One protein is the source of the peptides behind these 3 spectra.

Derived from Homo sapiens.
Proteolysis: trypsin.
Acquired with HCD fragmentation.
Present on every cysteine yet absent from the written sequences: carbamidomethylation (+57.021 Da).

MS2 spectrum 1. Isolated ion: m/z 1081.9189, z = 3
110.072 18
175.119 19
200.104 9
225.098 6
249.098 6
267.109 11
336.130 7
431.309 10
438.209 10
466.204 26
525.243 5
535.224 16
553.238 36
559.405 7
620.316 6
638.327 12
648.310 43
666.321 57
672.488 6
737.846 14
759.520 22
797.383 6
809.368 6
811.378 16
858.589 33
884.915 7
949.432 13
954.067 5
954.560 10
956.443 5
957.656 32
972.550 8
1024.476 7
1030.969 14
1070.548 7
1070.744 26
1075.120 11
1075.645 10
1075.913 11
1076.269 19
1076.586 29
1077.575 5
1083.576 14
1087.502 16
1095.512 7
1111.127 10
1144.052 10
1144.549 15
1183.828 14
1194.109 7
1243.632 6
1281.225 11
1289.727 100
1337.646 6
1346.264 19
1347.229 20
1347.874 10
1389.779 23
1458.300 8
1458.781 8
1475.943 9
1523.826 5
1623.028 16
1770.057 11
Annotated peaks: 175.119 is y1, 431.309 is y3, 559.405 is y4, 672.488 is y5, 759.520 is y6, 858.589 is y7, 957.656 is y8, 1070.744 is y9, 1183.828 is y10, 1475.943 is y12, 1770.057 is y14, 954.067 is y15++, 1075.120 is y18++, 1289.727 is y22++, 1346.264 is y23++, 1389.779 is y24++, 1458.300 is y25++, 200.104 is b2, 466.204 is b4, 553.238 is b5, 666.321 is b6, 1024.476 is b9, 1095.512 is b10, 737.846 is b14++, 811.378 is b15++, 884.915 is b16++, 949.432 is b17++, 1030.969 is b18++, 1087.502 is b19++, 1144.052 is b20++, 535.224 is b5-H2O, 648.310 is b6-H2O, 438.209 is a4, 525.243 is a5, 638.327 is a6, 1075.913 is precursor-H2O+++, 225.098 is internal HS, 249.098 is internal EH-H2O, 267.109 is internal EH, 110.072 is immonium H, 1144.549 is b20++ 13C
Best match: AQEHSLPNFAGGQHFFEYLLVVSLKKKR, probability 99%

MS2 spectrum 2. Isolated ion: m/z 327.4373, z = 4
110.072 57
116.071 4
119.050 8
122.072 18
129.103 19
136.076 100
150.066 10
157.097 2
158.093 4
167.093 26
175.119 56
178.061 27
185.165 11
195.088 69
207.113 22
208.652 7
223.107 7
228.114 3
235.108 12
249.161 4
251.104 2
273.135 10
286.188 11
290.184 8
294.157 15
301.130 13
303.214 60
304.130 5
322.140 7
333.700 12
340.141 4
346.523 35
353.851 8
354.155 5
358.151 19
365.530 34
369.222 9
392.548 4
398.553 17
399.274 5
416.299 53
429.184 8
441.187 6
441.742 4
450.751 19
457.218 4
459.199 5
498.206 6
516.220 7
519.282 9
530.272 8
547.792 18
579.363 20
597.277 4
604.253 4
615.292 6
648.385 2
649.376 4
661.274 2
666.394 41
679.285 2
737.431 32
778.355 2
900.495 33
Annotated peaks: 175.119 is y1, 303.214 is y2, 416.299 is y3, 208.652 is y3++, 579.363 is y4, 290.184 is y4++, 666.394 is y5, 333.700 is y5++, 737.431 is y6, 369.222 is y6++, 900.495 is y7, 450.751 is y7++, 519.282 is y8++, 346.523 is y8+++, 547.792 is y9++, 365.530 is y9+++, 398.553 is y10+++, 158.093 is y1-NH3, 286.188 is y2-NH3, 399.274 is y3-NH3, 648.385 is y5-H2O, 441.742 is y7-H2O++, 185.165 is a2, 129.103 is internal VG-CO, 157.097 is internal VG, 167.093 is internal GH-CO, 195.088 is internal GH, 207.113 is internal YA-CO, 223.107 is internal SY-CO, 235.108 is internal YA, 251.104 is internal SY, 273.135 is internal HY-CO, 294.157 is internal VGH, 301.130 is internal HY, 304.130 is internal YAS-H2O, 322.140 is internal YAS, 358.151 is internal GHY, 457.218 is internal VGHY, 459.199 is internal HYAS, 110.072 is immonium H, 136.076 is immonium Y
Best match: IVGHYASYIKR, probability 99%

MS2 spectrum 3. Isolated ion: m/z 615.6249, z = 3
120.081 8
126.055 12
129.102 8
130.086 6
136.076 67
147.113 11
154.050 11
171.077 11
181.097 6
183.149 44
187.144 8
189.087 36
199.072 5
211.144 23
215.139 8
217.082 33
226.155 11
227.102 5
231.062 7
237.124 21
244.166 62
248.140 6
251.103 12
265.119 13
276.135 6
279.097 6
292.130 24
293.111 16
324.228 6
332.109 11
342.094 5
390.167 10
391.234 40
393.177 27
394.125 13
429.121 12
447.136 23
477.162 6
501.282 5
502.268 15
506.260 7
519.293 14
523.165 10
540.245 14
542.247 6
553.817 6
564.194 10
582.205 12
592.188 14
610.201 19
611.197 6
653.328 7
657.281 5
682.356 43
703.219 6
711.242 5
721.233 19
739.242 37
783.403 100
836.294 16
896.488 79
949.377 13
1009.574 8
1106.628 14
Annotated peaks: 147.113 is y1, 244.166 is y2, 391.234 is y3, 519.293 is y4, 682.356 is y5, 783.403 is y6, 896.488 is y7, 1009.574 is y8, 1106.628 is y9, 553.817 is y9++, 217.082 is b2, 332.109 is b3, 447.136 is b4, 610.201 is b5, 739.242 is b6, 836.294 is b7, 949.377 is b8, 129.102 is y1-H2O, 130.086 is y1-NH3, 226.155 is y2-H2O, 501.282 is y4-H2O, 502.268 is y4-NH3, 199.072 is b2-H2O, 429.121 is b4-H2O, 592.188 is b5-H2O, 721.233 is b6-H2O, 189.087 is a2, 582.205 is a5, 183.149 is internal PI-CO, 187.144 is internal IT-CO, 211.144 is internal PI, 215.139 is internal IT, 227.102 is internal EP, 231.062 is internal DD, 237.124 is internal TY-CO, 248.140 is internal QF-CO, 251.103 is internal DY-CO, 265.119 is internal TY, 276.135 is internal QF, 279.097 is internal DY, 292.130 is internal YQ, 293.111 is internal YE, 324.228 is internal PII, 390.167 is internal YEP, 393.177 is internal TYQ, 394.125 is internal DDY, 506.260 is internal ITYQ, 523.165 is internal EDDY, 540.245 is internal TYQF, 120.081 is immonium F, 136.076 is immonium Y
Best match: SEDDYEPIITYQFPK, probability 99%

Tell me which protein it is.
DENN domain-containing protein 2D (DENND2D, Q9H6A0).

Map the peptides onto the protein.
AQEHSLPNFAGGQHFFEYLLVVSLKKKR (39-66), SEDDYEPIITYQFPK (67-81), IVGHYASYIKR (386-396).

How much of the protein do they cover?
Covered: 54 of 471 residues = 11%.